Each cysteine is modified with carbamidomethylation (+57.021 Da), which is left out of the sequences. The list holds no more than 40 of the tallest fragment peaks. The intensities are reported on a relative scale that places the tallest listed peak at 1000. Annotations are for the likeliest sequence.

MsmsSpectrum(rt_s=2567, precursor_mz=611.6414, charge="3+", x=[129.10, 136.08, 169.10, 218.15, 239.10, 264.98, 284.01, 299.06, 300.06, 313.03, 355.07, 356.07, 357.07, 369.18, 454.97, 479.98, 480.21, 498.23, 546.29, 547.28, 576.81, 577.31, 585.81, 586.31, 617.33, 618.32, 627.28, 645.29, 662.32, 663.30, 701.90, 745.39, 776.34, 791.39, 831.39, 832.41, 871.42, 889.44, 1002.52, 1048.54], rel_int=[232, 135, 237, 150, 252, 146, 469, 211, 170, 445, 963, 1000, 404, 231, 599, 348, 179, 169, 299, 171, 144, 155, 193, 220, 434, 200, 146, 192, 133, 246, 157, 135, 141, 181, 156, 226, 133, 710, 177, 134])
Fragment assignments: 889.44 [y9]; 617.33 [y6]; 546.29 [y5]; 663.30 [b6]; 129.10 [y1-H2O]; 832.41 [y8]; 586.31 [y12^2 M+1]; 585.81 [y12^2]; 645.29 [b6-H2O]; 1002.52 [y10]; 498.23 [b5-H2O]; 831.39 [b8]; 577.31 [y12-NH3^2]; 218.15 [y2]; 576.81 [y12-H2O^2]; 745.39 [y7]; 871.42 [y9-H2O]
Matches:
* EQ(+0.98)GVTFPAIGSQAAEQAK: 90%
Theoretical neutral mass: 1831.8952 Da | Precursor error: +3.9 ppm | Explained intensity: 36% | Bond coverage: 8 of 17 | Protein match: Signal transducing adapter molecule 1 (STAM, Q92783) | Protein positions: 137-154 | Protein's organism: Homo sapiens

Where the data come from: Species: Homo sapiens. Proteins were subjected to digestion with trypsin. The peptide ions were fragmented by HCD.